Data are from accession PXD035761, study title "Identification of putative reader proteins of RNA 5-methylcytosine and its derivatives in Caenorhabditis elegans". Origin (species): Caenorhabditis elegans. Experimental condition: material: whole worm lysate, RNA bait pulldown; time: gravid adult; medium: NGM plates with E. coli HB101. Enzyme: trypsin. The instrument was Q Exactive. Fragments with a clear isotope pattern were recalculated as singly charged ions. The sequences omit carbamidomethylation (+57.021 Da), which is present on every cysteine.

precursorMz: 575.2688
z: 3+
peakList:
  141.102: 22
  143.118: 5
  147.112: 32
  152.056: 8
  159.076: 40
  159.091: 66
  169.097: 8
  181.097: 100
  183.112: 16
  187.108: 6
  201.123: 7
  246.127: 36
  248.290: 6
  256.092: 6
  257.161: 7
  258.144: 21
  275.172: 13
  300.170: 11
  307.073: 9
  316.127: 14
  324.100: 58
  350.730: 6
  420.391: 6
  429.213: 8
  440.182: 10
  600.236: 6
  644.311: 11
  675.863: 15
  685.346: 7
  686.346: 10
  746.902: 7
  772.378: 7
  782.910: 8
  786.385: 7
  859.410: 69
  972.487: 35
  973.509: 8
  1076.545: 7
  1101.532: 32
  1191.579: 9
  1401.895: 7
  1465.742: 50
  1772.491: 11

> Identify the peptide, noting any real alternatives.
YCIWEISSHQCLK
Estimated probability: 99%

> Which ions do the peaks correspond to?
m/z 147.112: y1
m/z 685.346: y5
m/z 772.378: y6
m/z 859.410: y7
m/z 972.487: y8
m/z 1101.532: y9
m/z 644.311: y10++
m/z 324.100: b2
m/z 429.213: internal-IWE
m/z 159.091: imm(W)

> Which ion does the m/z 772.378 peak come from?
The peak at m/z 772.378 is assigned to y6, which represents the last 6 residues (SHQCLK), charge 1+.